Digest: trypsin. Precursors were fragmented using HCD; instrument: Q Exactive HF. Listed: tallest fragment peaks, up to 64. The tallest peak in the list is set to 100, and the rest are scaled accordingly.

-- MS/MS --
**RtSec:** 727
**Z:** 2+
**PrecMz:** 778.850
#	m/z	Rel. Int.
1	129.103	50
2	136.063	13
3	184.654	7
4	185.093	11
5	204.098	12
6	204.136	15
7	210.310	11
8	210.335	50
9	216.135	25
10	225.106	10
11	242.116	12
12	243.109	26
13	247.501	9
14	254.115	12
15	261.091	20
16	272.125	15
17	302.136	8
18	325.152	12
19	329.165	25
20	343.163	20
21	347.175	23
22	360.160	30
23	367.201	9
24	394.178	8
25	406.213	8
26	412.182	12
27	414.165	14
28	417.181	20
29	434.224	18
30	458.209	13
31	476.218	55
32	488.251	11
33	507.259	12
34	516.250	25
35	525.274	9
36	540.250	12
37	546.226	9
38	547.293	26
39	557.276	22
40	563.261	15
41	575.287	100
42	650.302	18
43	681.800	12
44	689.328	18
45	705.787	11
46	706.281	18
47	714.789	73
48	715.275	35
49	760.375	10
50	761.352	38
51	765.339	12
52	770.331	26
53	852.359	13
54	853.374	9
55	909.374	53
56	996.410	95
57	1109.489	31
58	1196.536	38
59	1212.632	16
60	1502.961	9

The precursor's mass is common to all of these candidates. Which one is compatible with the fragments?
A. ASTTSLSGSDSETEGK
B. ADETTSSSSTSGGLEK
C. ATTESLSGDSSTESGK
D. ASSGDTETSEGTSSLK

The answer is A. Matched b and y fragment ions: 10 for A, 0 for B, 1 for C and 0 for D.

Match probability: 0.99
Annotated peaks:
y10: 996.41
y9: 909.37
y1-H2O: 129.10
y12: 1196.54
y11: 1109.49
parent-NH3++: 770.33
b4-H2O: 343.16
y6: 650.30
y4: 434.22
y5: 563.26
y2: 204.14
y8: 852.36
b3-H2O: 242.12
y7: 765.34